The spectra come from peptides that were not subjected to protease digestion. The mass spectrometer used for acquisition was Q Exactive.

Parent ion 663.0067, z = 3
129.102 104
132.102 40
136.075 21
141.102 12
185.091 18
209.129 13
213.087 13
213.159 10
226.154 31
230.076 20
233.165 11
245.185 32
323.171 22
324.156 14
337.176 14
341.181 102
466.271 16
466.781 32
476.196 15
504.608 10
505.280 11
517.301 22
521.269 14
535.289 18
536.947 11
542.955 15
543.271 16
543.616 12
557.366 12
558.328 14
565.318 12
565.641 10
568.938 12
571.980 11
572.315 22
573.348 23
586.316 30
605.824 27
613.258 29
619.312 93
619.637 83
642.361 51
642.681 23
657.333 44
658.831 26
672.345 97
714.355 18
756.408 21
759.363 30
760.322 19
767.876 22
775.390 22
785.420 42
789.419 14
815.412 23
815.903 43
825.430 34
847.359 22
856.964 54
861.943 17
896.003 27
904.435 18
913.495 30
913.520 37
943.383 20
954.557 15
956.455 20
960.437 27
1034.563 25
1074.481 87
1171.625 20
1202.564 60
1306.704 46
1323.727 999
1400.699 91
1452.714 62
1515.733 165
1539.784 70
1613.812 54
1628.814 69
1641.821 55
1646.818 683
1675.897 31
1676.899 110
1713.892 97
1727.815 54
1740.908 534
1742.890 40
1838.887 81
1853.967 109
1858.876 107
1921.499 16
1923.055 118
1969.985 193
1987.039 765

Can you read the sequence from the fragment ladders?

Precursor neutral mass is 1985.998 Da (m/z 663.0067, charge state 3+).

For the y series, read from the C-terminus and start from water plus a proton (19.018):
y1 132.102: +113.084 = L/I
y ion 476.196: +344.094 = an open gap
y ion 613.258: +137.062 = H
y ion 760.322: +147.064 = F
y ion 847.359: +87.037 = S
y ion 960.437: +113.078 = L/I
y ion 1074.481: +114.044 = N
y ion 1202.564: +128.083 = K
y ion 1452.714: +250.150 = tentatively H + L/I, order unknown
y ion 1646.818: +194.104 = possibly P + P
Taking the last y ion from MH+ leaves 340.19 = an open gap

b ladder (N-terminus first), start = proton (1.007):
b2 226.154: +225.147 = tentatively K + P, order unknown
b3 341.181: +115.027 = D
b5 535.289: +194.108 = possibly P + P
b6 672.345: +137.056 = H
b7 785.420: +113.075 = L/I
b8 913.520: +128.100 = K

Putting the steps together: <gap 225.147>D<gap 194.108>HLKNLSFH<gap 344.094>L. This is not a full sequence. Leu and Ile weigh the same, so both are written L.

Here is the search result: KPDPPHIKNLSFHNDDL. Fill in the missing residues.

- KP: calculated 225.148, observed 225.147
- PP: calculated 194.106, observed 194.108
- NDD: calculated 344.097, observed 344.094
Whole peptide: calculated 1985.996 Da, measured 1985.998.

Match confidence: almost certain
Ion assignments: [(132.102, "y_1"), (209.129, "b_2-NH3"), (226.154, "b_2"), (323.171, "b_3-H2O"), (324.156, "b_3-NH3"), (341.181, "b_3"), (476.196, "y_4"), (505.280, "b_9-H2O^2"), (535.289, "b_5"), (573.348, "PPHIK internal"), (605.824, "b_11-NH3^2"), (613.258, "y_5"), (657.333, "p-NH3^3"), (672.345, "b_6"), (756.408, "b_13^2"), (760.322, "y_6"), (775.390, "y_13^2"), (785.420, "b_7"), (815.412, "y_14-NH3^2"), (847.359, "y_7"), (861.943, "b_15-H2O^2"), (913.520, "b_8"), (960.437, "y_8"), (1074.481, "y_9"), (1202.564, "y_10"), (1452.714, "y_12"), (1628.814, "y_14-H2O"), (1646.818, "y_14"), (1838.887, "b_16-NH3"), (1858.876, "y_16")]